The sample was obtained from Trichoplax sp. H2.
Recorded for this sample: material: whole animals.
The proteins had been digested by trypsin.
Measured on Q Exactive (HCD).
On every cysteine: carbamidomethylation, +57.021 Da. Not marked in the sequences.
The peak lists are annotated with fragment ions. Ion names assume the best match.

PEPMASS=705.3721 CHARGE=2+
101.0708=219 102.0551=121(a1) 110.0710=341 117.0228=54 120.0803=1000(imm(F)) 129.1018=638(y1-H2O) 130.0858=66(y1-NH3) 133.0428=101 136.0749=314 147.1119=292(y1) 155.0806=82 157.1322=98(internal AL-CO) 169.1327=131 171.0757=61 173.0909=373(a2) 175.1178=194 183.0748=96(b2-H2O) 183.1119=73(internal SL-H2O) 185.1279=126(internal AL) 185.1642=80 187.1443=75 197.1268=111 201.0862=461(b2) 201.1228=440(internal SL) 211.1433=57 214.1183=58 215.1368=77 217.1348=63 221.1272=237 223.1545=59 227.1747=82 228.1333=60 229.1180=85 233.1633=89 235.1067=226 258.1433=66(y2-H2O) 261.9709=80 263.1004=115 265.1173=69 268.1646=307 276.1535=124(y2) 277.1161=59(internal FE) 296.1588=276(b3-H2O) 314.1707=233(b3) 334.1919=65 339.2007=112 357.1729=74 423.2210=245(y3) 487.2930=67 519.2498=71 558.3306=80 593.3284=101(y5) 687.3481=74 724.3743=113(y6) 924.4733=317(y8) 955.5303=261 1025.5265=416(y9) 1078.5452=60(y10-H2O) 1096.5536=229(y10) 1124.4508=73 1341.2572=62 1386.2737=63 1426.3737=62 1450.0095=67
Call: EALATSLMGLFEK
ID confidence: 0.99
Mass error: +1.7 ppm | Explained intensity: 57% | Bond coverage: 9 of 12 | Protein match: Rab GDP dissociation inhibitor (TRIADDRAFT_35792, B3RUT3) | Location: 124-136 | Observed mass: 1408.730 Da